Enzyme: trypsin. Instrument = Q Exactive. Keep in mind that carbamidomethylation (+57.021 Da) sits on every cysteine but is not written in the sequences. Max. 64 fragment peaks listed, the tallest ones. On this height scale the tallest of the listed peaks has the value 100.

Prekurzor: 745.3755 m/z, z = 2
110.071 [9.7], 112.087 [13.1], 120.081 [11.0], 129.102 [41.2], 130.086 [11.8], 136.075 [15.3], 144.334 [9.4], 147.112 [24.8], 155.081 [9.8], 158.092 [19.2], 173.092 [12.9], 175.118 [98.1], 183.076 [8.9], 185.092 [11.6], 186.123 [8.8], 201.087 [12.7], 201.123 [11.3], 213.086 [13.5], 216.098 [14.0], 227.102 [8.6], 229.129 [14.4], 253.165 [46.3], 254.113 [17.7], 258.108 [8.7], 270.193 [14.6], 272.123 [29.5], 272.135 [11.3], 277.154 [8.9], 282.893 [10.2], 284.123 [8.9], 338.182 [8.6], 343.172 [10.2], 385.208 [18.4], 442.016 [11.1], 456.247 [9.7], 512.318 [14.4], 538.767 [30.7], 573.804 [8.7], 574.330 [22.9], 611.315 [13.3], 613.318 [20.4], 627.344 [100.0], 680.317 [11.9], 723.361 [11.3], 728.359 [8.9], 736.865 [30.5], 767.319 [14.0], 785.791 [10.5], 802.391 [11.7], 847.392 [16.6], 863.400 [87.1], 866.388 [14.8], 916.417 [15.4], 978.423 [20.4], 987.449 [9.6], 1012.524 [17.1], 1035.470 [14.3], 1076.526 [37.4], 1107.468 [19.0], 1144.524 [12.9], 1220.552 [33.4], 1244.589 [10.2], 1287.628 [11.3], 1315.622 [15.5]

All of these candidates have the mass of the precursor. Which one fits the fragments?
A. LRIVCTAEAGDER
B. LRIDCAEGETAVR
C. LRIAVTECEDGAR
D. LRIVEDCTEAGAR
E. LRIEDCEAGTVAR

Answer: E, LRIEDCEAGTVAR.

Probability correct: 99%
Peak annotations:
mz,ion
112.087,imm R-NH3
158.092,y(1)-NH3
173.092,int EA-CO
175.118,y(1)
183.076,int EA-H2O
201.087,int EA
201.123,int TV
229.129,y(2)-NH3
253.165,b(2)-NH3
258.108,int EAG
270.193,b(2)
512.318,b(4)
574.330,y(6)
627.344,b(5)
680.317,y(12)-NH3++
736.865,prec-NH3++
863.400,y(8)
916.417,b(7)
978.423,y(9)
987.449,b(8)
1107.468,y(10)
1220.552,y(11)
1244.589,b(11)
1287.628,a(12)
1315.622,b(12)